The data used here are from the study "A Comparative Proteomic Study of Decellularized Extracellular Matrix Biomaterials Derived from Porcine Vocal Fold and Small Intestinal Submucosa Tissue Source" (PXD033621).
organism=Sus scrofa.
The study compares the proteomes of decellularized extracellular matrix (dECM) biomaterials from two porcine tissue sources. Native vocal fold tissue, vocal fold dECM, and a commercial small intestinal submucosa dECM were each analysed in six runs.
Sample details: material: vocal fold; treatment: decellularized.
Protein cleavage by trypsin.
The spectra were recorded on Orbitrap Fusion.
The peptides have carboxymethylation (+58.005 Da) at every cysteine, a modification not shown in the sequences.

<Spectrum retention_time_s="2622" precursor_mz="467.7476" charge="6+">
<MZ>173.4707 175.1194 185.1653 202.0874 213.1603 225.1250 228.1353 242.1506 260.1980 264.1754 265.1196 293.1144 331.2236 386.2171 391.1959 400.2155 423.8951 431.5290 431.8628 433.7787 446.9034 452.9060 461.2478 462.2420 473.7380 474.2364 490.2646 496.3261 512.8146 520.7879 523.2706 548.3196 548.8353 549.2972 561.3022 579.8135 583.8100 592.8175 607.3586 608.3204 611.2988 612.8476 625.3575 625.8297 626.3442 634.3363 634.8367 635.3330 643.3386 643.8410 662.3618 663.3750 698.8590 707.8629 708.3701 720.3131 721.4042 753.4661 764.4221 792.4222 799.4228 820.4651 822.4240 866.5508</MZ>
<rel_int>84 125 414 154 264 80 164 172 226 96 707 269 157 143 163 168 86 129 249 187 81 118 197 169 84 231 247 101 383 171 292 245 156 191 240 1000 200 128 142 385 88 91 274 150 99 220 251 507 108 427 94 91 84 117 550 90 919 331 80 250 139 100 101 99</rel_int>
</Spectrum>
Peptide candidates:
- YEPQSHVLHIQGSTEASAIKEHVLK [90%]
Calculated mass: 2800.4508 Da | Error: -3.2 ppm | Explained intensity: 20% | Cleavages seen: 9 of 24 | Measured neutral mass: 2800.442 Da | Residues the ladder does not order: Y1-E2, P3-I10, Q11-S13, E15-A16, S17-A18, K20-E21, H22-V23, L24-K25
Annotated peaks:
260.1980  y2
265.1196  a2
293.1144  b2
433.7787  y7(2+)
496.3261  y4
512.8146  y9(2+)
607.3586  y5-H2O
612.8476  y11(2+)
662.3618  int. PQSHVL
663.3750  y12(2+)
753.4661  y6
799.4228  y15(2+)
866.5508  y7